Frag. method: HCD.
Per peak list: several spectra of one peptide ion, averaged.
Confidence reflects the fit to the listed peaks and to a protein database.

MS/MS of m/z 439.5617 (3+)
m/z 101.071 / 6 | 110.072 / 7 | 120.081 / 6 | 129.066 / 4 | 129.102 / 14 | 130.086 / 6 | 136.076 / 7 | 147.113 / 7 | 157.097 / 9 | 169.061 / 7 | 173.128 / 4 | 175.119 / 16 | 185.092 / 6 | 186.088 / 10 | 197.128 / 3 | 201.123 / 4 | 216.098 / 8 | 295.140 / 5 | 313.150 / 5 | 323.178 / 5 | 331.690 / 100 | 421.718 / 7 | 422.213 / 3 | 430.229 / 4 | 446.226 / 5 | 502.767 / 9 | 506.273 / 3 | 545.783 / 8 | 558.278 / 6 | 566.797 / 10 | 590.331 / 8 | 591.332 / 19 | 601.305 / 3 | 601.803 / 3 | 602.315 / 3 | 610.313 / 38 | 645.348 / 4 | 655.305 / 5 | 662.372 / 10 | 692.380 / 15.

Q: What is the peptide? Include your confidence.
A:
1. PSQLNDPAYRR | 0.99

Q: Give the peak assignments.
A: imm. Q at 101.07 | imm. Y at 136.08 | a(2) at 157.10 | y(1) at 175.12 | b(2) at 185.09 | internal SQ at 216.10 | b(3)-H2O at 295.14 | b(3) at 313.15 | y(5)-NH3^2+ at 323.18 | y(5)^2+ at 331.69 | y(7)^2+ at 446.23 | y(8)^2+ at 502.77 | y(9)-NH3^2+ at 558.28 | y(9)^2+ at 566.80 | y(10)-H2O^2+ at 601.31 | y(10)-NH3^2+ at 601.80 | y(10)-NH3^2+ isotope at 602.32 | y(10)^2+ at 610.31 | y(5)-NH3 at 645.35 | b(6) at 655.31 | y(5) at 662.37

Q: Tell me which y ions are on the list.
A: y1, y5, y7, y8, y9 and y10.

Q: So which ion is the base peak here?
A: Peak m/z 331.690 -> y(5)^2+: the last 5 residues (PAYRR), charge 2+.

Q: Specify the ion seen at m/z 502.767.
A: You are looking at y(8)^2+ at m/z 502.767, which corresponds to the last 8 residues (LNDPAYRR), charge 2+.

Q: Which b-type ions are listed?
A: b2, b3 and b6.